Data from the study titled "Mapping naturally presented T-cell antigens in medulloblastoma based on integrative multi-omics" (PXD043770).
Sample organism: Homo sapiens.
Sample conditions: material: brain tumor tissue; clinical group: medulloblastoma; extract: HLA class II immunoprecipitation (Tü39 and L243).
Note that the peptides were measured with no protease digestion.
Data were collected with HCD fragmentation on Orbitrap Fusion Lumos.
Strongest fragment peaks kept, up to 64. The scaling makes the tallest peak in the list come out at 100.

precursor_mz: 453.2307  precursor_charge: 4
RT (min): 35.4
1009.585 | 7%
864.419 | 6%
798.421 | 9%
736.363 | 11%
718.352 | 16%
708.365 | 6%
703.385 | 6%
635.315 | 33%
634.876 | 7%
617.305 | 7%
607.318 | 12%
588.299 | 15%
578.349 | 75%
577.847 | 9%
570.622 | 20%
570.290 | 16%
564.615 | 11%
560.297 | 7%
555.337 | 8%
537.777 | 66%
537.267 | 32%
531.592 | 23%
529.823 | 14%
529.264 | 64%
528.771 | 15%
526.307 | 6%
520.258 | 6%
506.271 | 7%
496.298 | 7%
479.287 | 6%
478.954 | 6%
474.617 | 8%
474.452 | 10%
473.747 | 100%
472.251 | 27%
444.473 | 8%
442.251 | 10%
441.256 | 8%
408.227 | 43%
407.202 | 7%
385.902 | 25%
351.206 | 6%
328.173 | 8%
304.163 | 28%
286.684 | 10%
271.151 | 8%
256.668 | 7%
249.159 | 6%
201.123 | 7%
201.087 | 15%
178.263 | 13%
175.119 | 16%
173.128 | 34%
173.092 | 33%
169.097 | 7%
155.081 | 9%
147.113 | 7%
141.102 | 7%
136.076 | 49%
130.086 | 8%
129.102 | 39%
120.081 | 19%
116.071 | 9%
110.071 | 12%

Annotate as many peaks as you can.
mz,ion
175.119,y1
286.684,y4^2+
351.206,y5^2+
408.227,y6^2+
473.747,y7^2+
537.777,y8^2+
588.299,y9^2+
537.267,y12^3+
570.290,y13^3+
201.123,b2
472.251,b4
635.315,b5
736.363,b6
864.419,b7
442.251,y3-NH3
555.337,y4-NH3
798.421,y6-NH3
528.771,y8-H2O^2+
529.264,y8-NH3^2+
617.305,b5-H2O
718.352,b6-H2O
173.128,a2
607.318,a5
708.365,a6
136.076,Imm-Y
570.622,y13^3+ 13C

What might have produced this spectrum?
TVRDYTQMNELQRR
Assignment confidence: 99%

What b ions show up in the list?
b2, b4, b5, b6 and b7.

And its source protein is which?
Glutathione peroxidase 1 (GPX1, P07203), residues 52 to 65.

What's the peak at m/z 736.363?
The peak at m/z 736.363 comes from b6, that is, the first 6 residues (TVRDYT), charge 1+.